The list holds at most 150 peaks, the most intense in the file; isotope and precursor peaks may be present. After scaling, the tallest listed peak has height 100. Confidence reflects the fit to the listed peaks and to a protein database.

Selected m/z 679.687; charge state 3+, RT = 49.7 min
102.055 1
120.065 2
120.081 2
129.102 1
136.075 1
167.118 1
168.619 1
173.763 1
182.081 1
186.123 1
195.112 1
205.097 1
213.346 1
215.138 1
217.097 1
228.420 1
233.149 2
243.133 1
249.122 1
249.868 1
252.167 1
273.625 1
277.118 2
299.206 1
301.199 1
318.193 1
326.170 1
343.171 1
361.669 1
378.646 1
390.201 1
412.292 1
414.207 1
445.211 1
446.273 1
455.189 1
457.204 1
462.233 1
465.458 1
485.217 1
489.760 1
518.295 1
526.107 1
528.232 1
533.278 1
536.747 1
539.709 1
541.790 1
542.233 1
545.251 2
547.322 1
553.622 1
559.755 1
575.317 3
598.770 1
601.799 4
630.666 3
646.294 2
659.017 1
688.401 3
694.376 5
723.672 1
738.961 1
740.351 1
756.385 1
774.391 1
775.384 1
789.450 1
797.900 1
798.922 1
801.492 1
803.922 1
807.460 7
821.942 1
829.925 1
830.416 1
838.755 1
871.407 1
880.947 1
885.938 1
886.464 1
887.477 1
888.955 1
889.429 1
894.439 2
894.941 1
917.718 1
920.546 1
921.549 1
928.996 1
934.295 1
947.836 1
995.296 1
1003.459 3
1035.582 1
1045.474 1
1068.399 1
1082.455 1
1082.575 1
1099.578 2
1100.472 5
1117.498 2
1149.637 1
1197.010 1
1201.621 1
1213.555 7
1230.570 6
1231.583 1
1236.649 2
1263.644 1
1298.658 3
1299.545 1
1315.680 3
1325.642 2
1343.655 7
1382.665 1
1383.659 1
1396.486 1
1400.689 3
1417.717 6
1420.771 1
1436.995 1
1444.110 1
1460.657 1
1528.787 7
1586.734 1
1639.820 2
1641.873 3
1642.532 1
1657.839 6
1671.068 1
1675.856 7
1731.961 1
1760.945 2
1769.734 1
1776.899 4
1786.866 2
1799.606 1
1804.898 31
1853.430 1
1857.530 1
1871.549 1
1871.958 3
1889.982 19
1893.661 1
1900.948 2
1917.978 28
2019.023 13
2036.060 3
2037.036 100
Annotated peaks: 120.065 [y1 +T]; 233.149 [y2 +L]; 694.376 [y6]; 807.460 [y7 +L]; 920.546 [y8 +L]; 1263.644 [y11 +DNN]; 343.171 [b3 +GER]; 414.207 [b4 +A]; 545.251 [b5 +M]; 646.294 [b6 +T]; 774.391 [b7 +K]; 445.211 [b8^2 +D]; 1003.459 [b9 +N]; 1117.498 [b10 +N]; 1400.689 [b13 +LLG]; 1528.787 [b14 +K]; 1675.856 [b15 +F]; 1804.898 [b16 +E]; 1917.978 [b17 +L]; 102.055 [y1-H2O]; 215.138 [y2-H2O]; 789.450 [y7-H2O]; 756.385 [b7-H2O]; 871.407 [b8-H2O]; 1100.472 [b10-NH3]; 1213.555 [b11-NH3]; 1657.839 [b15-H2O]; 829.925 [b15-NH3^2]; 894.439 [b16-NH3^2]; 1900.948 [b17-NH3]; 1776.899 [a16]; 1889.982 [a17]; 2037.036 [parent]; 186.123 [int GK]; 243.133 [int EL]; 249.122 [int FE-CO]; 277.118 [int FE]; 299.206 [int LGK]; 390.201 [int FEL]; 412.292 [int LLGK]; 446.273 [int LGKF]; 457.204 [int DNNL]; 462.233 [int GKFE]; 518.295 [int KFEL]; 120.081 [F immonium]; 894.941 [b16-NH3^2+i]; 921.549 [y8+i]
Call: GERAMTKDNNLLGKFELT [very strong, 99%]
Formula: C87H145N25O29S
Share of listed intensity explained: 71%
Protein: Heat shock cognate 71 kDa protein (HSPA8, P11142)
Location: 445-462
Species: Homo sapiens
Neutral mass: 2036.039 Da
Order not shown by the fragments: G1-R3

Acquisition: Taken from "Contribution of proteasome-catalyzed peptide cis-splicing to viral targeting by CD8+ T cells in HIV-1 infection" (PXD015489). The specimen is from Homo sapiens. Sample conditions: strain: C8166; material: T cell line cells; treatment: HIV-1 IIIB infection; extract: HLA class I-bound peptides (W6/32 immunoprecipitation). There was no protease digestion in this experiment. Spectra from Orbitrap Fusion Lumos.